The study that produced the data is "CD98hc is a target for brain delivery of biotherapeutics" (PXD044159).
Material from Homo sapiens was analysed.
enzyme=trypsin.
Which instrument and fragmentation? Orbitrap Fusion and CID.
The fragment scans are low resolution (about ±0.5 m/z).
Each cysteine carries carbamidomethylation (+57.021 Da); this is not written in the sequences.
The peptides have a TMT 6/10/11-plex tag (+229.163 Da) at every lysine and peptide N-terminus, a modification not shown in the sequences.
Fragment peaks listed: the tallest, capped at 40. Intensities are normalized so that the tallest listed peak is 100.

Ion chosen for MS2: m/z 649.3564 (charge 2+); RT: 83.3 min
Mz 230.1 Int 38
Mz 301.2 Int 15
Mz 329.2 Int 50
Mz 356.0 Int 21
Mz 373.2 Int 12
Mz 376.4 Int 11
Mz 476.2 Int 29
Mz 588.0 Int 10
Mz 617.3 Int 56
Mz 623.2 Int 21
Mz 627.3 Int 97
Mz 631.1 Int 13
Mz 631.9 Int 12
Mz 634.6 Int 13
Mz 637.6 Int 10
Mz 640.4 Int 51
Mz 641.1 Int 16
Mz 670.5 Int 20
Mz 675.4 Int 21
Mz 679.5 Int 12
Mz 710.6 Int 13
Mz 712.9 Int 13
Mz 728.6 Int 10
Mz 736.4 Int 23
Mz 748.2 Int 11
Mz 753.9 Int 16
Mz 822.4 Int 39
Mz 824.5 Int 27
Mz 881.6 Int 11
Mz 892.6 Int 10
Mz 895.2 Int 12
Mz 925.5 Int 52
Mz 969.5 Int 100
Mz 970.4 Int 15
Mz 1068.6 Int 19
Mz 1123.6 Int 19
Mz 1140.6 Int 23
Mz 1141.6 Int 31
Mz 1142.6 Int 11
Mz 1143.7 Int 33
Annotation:
373.2: y3 +PTR
675.4: y6 +SNT
822.4: y7 +F
969.5: y8 +F
329.2: b1 +V
476.2: b2 +F
623.2: b3 +F
824.5: b5 +SN
925.5: b6 +T
1123.6: b8 +PT
301.2: a1
640.4: precursor-H2O^2
970.4: y8+i
Top candidate: VFFSNTPTR [99%]
Error: -3.6 ppm
Explained intensity: 44%
Backbone bonds with an ion: 6 of 8
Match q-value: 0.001
Protein match: Collagen alpha-3(VI) chain (COL6A3, P12111)
Taxon: Homo sapiens